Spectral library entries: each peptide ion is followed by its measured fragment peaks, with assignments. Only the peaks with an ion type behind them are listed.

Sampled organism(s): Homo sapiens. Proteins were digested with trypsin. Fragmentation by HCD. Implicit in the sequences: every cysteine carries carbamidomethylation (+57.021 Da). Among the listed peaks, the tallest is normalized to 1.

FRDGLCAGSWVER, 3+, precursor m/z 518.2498
120.081: 0.21 <Imm-F>
133.043: 0.48 <Imm-C(cam)>
159.092: 0.27 <Imm-W>
175.119: 0.28 <y(1)>
274.119: 0.07 <int. SW>
287.152: 0.09 <b(2)-17>
295.159: 0.08 <b(5)^2>
304.161: 0.14 <y(2)>
403.230: 0.44 <y(3)>
476.224: 0.13 <b(4)>
561.315: 0.24 <a(5)>
589.310: 1.00 <b(5)>
616.283: 0.08 <b(11)-18^2>
658.333: 0.20 <y(5)-18>
676.349: 0.26 <y(5)>
715.350: 0.15 <y(6)-18>
733.363: 0.72 <y(6)>
749.338: 0.19 <b(6)>
786.387: 0.15 <y(7)-18>
792.384: 0.09 <a(7)>
804.399: 0.46 <y(7)>
820.371: 0.09 <b(7)>
877.397: 0.12 <b(8)>
946.421: 0.07 <b(9)-18>
964.434: 0.12 <b(9)>
Confidence: very strong